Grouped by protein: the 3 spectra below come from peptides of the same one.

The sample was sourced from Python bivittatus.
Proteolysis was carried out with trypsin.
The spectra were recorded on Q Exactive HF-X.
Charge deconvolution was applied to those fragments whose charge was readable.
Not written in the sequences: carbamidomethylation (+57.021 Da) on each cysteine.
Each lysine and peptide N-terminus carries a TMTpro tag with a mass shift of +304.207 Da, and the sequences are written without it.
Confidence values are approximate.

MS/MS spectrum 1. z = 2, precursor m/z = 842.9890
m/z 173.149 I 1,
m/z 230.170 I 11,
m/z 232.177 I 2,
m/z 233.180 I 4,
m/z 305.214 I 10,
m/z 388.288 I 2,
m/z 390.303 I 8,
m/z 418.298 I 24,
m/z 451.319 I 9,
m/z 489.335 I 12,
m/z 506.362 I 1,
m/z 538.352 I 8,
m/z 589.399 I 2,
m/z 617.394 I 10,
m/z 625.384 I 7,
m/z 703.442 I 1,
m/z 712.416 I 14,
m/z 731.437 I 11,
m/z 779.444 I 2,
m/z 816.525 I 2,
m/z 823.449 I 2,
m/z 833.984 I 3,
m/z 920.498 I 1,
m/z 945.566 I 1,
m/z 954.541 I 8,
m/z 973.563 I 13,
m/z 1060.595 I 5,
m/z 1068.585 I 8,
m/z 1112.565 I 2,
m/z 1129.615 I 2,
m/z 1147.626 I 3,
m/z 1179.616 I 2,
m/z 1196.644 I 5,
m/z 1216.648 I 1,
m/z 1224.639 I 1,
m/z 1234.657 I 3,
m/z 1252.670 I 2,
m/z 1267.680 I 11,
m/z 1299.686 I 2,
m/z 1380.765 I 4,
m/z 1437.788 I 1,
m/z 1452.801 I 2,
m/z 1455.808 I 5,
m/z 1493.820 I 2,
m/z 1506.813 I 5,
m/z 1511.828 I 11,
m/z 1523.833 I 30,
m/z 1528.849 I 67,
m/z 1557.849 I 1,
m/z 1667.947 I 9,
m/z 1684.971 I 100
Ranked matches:
  LAQNLESSSK (0.99)
Fragment assignments:
m/z 173.149 I 1 "?",
m/z 230.170 I 11 "?",
m/z 232.177 I 2 "?",
m/z 233.180 I 4 "?",
m/z 305.214 I 10 "whole tag",
m/z 388.288 I 2 "?",
m/z 390.303 I 8 "a1",
m/z 418.298 I 24 "b1",
m/z 451.319 I 9 "y1",
m/z 489.335 I 12 "b2",
m/z 506.362 I 1 "?",
m/z 538.352 I 8 "y2",
m/z 589.399 I 2 "a3",
m/z 617.394 I 10 "b3",
m/z 625.384 I 7 "y3",
m/z 703.442 I 1 "a4",
m/z 712.416 I 14 "y4",
m/z 731.437 I 11 "b4",
m/z 779.444 I 2 "?",
m/z 816.525 I 2 "?",
m/z 823.449 I 2 "y5-H2O",
m/z 833.984 I 3 "precursor-H2O++",
m/z 920.498 I 1 "?",
m/z 945.566 I 1 "a6",
m/z 954.541 I 8 "y6",
m/z 973.563 I 13 "b6",
m/z 1060.595 I 5 "b7",
m/z 1068.585 I 8 "y7",
m/z 1112.565 I 2 "?",
m/z 1129.615 I 2 "b8-H2O",
m/z 1147.626 I 3 "b8",
m/z 1179.616 I 2 "y8-NH3",
m/z 1196.644 I 5 "y8",
m/z 1216.648 I 1 "b9-H2O",
m/z 1224.639 I 1 "?",
m/z 1234.657 I 3 "b9",
m/z 1252.670 I 2 "?",
m/z 1267.680 I 11 "y9",
m/z 1299.686 I 2 "?",
m/z 1380.765 I 4 "?",
m/z 1437.788 I 1 "?",
m/z 1452.801 I 2 "?",
m/z 1455.808 I 5 "?",
m/z 1493.820 I 2 "?",
m/z 1506.813 I 5 "?",
m/z 1511.828 I 11 "?",
m/z 1523.833 I 30 "?",
m/z 1528.849 I 67 "?",
m/z 1557.849 I 1 "?",
m/z 1667.947 I 9 "?",
m/z 1684.971 I 100 "precursor"

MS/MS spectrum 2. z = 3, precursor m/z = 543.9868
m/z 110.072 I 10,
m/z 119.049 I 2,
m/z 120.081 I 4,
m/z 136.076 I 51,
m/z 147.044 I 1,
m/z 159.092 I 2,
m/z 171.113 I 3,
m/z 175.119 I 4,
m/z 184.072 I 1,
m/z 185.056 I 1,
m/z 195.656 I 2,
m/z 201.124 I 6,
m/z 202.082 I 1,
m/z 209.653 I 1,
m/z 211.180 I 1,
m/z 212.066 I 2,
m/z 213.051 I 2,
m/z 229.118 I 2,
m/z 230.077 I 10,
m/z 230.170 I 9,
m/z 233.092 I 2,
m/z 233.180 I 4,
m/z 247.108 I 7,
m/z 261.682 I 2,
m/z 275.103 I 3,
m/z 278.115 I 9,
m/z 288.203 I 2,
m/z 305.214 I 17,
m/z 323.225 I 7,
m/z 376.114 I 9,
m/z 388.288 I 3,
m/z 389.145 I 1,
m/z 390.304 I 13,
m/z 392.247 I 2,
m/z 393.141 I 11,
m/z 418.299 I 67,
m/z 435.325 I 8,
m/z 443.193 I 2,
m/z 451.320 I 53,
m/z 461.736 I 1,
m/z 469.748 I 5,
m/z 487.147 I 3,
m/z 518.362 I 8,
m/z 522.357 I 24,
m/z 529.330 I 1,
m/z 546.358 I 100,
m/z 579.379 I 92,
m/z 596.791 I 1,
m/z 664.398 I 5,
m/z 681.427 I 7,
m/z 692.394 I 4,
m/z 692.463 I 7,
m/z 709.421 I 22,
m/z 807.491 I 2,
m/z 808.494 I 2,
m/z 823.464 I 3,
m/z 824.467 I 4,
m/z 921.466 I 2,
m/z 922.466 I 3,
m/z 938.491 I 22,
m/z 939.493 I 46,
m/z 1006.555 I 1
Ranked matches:
  LQYNDLGAK (0.99)
Fragment assignments:
m/z 110.072 I 10 "?",
m/z 119.049 I 2 "?",
m/z 120.081 I 4 "?",
m/z 136.076 I 51 "Y immonium",
m/z 147.044 I 1 "?",
m/z 159.092 I 2 "?",
m/z 171.113 I 3 "internal-LG",
m/z 175.119 I 4 "?",
m/z 184.072 I 1 "?",
m/z 185.056 I 1 "?",
m/z 195.656 I 2 "?",
m/z 201.124 I 6 "internal-DL-CO",
m/z 202.082 I 1 "internal-ND-CO",
m/z 209.653 I 1 "?",
m/z 211.180 I 1 "?",
m/z 212.066 I 2 "?",
m/z 213.051 I 2 "?",
m/z 229.118 I 2 "internal-DL",
m/z 230.077 I 10 "internal-ND",
m/z 230.170 I 9 "?",
m/z 233.092 I 2 "?",
m/z 233.180 I 4 "?",
m/z 247.108 I 7 "?",
m/z 261.682 I 2 "y2++",
m/z 275.103 I 3 "?",
m/z 278.115 I 9 "internal-YN",
m/z 288.203 I 2 "?",
m/z 305.214 I 17 "whole tag",
m/z 323.225 I 7 "?",
m/z 376.114 I 9 "?",
m/z 388.288 I 3 "?",
m/z 389.145 I 1 "?",
m/z 390.304 I 13 "a1",
m/z 392.247 I 2 "?",
m/z 393.141 I 11 "internal-YND",
m/z 418.299 I 67 "b1",
m/z 435.325 I 8 "?",
m/z 443.193 I 2 "?",
m/z 451.320 I 53 "y1",
m/z 461.736 I 1 "?",
m/z 469.748 I 5 "?",
m/z 487.147 I 3 "?",
m/z 518.362 I 8 "a2",
m/z 522.357 I 24 "y2",
m/z 529.330 I 1 "b2-NH3",
m/z 546.358 I 100 "b2",
m/z 579.379 I 92 "y3",
m/z 596.791 I 1 "?",
m/z 664.398 I 5 "?",
m/z 681.427 I 7 "a3",
m/z 692.394 I 4 "b3-NH3",
m/z 692.463 I 7 "y4",
m/z 709.421 I 22 "b3",
m/z 807.491 I 2 "y5",
m/z 808.494 I 2 "?",
m/z 823.464 I 3 "b4",
m/z 824.467 I 4 "?",
m/z 921.466 I 2 "b5-NH3",
m/z 922.466 I 3 "?",
m/z 938.491 I 22 "b5",
m/z 939.493 I 46 "?",
m/z 1006.555 I 1 "?"

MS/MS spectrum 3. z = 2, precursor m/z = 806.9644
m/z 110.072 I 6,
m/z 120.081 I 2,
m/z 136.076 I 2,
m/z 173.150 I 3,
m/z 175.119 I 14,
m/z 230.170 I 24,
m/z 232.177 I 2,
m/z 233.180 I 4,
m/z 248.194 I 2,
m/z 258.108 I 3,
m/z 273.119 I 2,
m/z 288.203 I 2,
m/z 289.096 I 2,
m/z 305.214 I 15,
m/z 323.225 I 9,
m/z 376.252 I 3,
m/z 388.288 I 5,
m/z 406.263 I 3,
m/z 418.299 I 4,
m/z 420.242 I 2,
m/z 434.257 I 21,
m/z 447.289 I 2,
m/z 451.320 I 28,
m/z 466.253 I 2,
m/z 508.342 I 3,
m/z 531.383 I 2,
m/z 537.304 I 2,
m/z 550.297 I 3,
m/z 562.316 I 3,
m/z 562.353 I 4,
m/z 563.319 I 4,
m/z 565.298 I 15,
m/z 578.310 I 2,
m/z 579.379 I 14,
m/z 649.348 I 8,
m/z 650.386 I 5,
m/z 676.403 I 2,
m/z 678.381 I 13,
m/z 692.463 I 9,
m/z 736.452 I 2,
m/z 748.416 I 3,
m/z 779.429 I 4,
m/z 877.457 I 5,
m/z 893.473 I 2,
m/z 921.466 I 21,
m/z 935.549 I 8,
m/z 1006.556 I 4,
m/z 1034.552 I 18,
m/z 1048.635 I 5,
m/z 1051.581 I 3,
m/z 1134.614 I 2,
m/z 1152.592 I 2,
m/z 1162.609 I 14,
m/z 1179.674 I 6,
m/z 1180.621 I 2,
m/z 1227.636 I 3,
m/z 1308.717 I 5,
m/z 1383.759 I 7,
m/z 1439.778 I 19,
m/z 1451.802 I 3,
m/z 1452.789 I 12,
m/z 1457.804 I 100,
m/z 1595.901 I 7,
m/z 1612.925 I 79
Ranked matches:
  EMLENLQK (0.99)
Fragment assignments:
m/z 110.072 I 6 "?",
m/z 120.081 I 2 "?",
m/z 136.076 I 2 "?",
m/z 173.150 I 3 "?",
m/z 175.119 I 14 "?",
m/z 230.170 I 24 "?",
m/z 232.177 I 2 "?",
m/z 233.180 I 4 "?",
m/z 248.194 I 2 "?",
m/z 258.108 I 3 "?",
m/z 273.119 I 2 "?",
m/z 288.203 I 2 "?",
m/z 289.096 I 2 "?",
m/z 305.214 I 15 "whole tag",
m/z 323.225 I 9 "?",
m/z 376.252 I 3 "?",
m/z 388.288 I 5 "?",
m/z 406.263 I 3 "a1",
m/z 418.299 I 4 "?",
m/z 420.242 I 2 "?",
m/z 434.257 I 21 "b1",
m/z 447.289 I 2 "?",
m/z 451.320 I 28 "y1",
m/z 466.253 I 2 "?",
m/z 508.342 I 3 "?",
m/z 531.383 I 2 "?",
m/z 537.304 I 2 "a2",
m/z 550.297 I 3 "?",
m/z 562.316 I 3 "?",
m/z 562.353 I 4 "y2-NH3",
m/z 563.319 I 4 "?",
m/z 565.298 I 15 "b2",
m/z 578.310 I 2 "?",
m/z 579.379 I 14 "y2",
m/z 649.348 I 8 "?",
m/z 650.386 I 5 "a3",
m/z 676.403 I 2 "?",
m/z 678.381 I 13 "b3",
m/z 692.463 I 9 "y3",
m/z 736.452 I 2 "?",
m/z 748.416 I 3 "?",
m/z 779.429 I 4 "?",
m/z 877.457 I 5 "?",
m/z 893.473 I 2 "a5",
m/z 921.466 I 21 "b5",
m/z 935.549 I 8 "y5",
m/z 1006.556 I 4 "a6",
m/z 1034.552 I 18 "b6",
m/z 1048.635 I 5 "y6",
m/z 1051.581 I 3 "?",
m/z 1134.614 I 2 "a7",
m/z 1152.592 I 2 "?",
m/z 1162.609 I 14 "b7",
m/z 1179.674 I 6 "y7",
m/z 1180.621 I 2 "?",
m/z 1227.636 I 3 "?",
m/z 1308.717 I 5 "?",
m/z 1383.759 I 7 "?",
m/z 1439.778 I 19 "?",
m/z 1451.802 I 3 "?",
m/z 1452.789 I 12 "?",
m/z 1457.804 I 100 "?",
m/z 1595.901 I 7 "?",
m/z 1612.925 I 79 "precursor"

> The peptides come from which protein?
Dystrophin-like (LOC103062955, A0A9F5MVI1).